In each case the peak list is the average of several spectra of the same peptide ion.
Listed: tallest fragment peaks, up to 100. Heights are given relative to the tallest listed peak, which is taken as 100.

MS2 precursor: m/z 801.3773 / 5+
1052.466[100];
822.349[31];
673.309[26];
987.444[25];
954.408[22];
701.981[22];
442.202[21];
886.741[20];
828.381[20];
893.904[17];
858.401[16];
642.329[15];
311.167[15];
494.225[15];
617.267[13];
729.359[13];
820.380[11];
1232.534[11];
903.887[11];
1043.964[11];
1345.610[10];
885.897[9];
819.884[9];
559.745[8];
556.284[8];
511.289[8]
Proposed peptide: TRPVGMSEEMNLPVNMLPVTYPQSHNYQQDDFHK 90%
Modified residues: none
Molecular formula: C174H264N48O55S3
Calculated monoisotopic mass: 4001.8499 Da
Share of listed intensity explained: 94%
Bonds covered: 14 of 33
Order not fixed by the main ion series: T1-G5, P13-N15, P18-V19, P22-K34
Fragment ions:
311.167 PVN internal
442.202 PVNM internal
494.225 b9^2
511.289 b5
559.745 b10^2
642.329 b6
673.309 b12^2
701.981 y17^3
729.359 b7
819.884 b15-17^2
820.380 b15-17^2 M+1
822.349 y13^2
828.381 b15^2
858.401 b8
886.741 y22^3
893.904 b16^2
903.887 y14^2
954.408 y15^2
987.444 b9
1043.964 y17-17^2
1052.466 y17^2
1232.534 b11
1345.610 b12

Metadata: The sample was prepared from Zea mays. Fragment ions were generated by CID.